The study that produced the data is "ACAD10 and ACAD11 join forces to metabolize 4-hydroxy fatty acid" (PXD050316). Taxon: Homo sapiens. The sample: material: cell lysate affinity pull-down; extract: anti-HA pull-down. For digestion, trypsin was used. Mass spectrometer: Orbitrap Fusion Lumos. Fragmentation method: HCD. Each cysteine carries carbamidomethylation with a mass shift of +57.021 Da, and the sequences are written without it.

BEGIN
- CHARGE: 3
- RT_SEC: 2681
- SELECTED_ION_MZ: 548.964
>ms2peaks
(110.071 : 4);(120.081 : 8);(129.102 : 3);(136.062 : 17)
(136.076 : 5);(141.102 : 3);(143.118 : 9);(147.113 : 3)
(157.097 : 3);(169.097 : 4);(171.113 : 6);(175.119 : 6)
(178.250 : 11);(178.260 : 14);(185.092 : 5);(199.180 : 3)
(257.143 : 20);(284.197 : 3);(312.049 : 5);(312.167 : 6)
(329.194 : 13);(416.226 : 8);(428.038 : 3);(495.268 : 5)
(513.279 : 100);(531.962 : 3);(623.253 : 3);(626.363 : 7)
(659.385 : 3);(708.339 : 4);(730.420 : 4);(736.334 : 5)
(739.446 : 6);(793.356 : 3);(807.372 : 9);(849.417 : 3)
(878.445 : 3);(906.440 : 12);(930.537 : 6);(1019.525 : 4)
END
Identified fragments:
175.119	y1+ +R
329.194	y3+ +PG
416.226	y4+ +S
513.279	y5+ +P
257.143	y5++
626.363	y6+ +I
739.446	y7+ +L
171.113	b2+ +AV
284.197	b3+ +I
807.372	b8+
906.440	b9+ +V
1019.525	b10+ +L
312.167	y3-NH3+
495.268	y5-H2O+
143.118	a2+
878.445	a9+
129.102	internal-GV-CO
157.097	internal-GV
185.092	internal-PS
120.081	immonium F
Candidates:
  AVIFDM(+15.99)GGVLIPSPGR	99%
Chemical formula: C74H121N19O21S
Intensity explained: 69%
Source protein: Acyl-CoA dehydrogenase family member 10 (ACAD10, Q6JQN1)
Observed mass: 1643.870 Da
Stretches of unproven order: A1-V2, F4-G8, P14-G15